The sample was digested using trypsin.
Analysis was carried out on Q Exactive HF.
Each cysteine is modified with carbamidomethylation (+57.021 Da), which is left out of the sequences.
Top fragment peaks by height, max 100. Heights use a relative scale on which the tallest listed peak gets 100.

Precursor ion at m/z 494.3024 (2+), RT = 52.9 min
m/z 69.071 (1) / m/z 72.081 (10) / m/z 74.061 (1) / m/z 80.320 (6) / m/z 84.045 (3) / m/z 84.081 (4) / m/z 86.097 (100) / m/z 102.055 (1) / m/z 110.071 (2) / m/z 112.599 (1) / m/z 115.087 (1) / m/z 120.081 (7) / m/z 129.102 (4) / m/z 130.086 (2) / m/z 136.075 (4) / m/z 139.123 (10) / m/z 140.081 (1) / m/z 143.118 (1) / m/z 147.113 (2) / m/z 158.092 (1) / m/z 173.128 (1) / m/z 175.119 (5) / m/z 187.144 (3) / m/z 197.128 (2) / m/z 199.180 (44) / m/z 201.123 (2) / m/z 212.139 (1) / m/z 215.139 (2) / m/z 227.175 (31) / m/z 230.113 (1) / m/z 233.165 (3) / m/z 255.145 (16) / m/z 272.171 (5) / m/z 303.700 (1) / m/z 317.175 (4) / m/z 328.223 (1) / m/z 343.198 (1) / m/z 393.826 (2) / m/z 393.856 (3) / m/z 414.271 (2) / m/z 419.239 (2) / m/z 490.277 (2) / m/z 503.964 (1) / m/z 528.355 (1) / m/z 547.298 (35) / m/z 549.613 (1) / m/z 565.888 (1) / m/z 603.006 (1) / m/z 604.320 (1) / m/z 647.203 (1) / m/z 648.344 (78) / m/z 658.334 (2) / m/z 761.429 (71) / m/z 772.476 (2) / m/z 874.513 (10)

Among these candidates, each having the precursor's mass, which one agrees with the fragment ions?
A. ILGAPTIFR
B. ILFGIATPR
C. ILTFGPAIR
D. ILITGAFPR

Answer: D, ILITGAFPR. Count of matched b and y ions: 4 for A, 5 for B, 5 for C and 9 for D.

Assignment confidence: 99%
Fragment annotation: 74.061 -> imm. T; 86.097 -> imm. L/I; 120.081 -> imm. F; 158.092 -> y(1)-NH3; 175.119 -> y(1); 187.144 -> internal-IT-CO; 197.128 -> internal-IT-H2O; 199.180 -> a(2); 215.139 -> internal-IT; 227.175 -> b(2); 230.113 -> internal-TGA; 255.145 -> y(2)-NH3; 272.171 -> y(2); 328.223 -> internal-LIT; 343.198 -> internal-ITGA; 419.239 -> y(3); 490.277 -> y(4); 547.298 -> y(5); 648.344 -> y(6); 761.429 -> y(7); 874.513 -> y(8)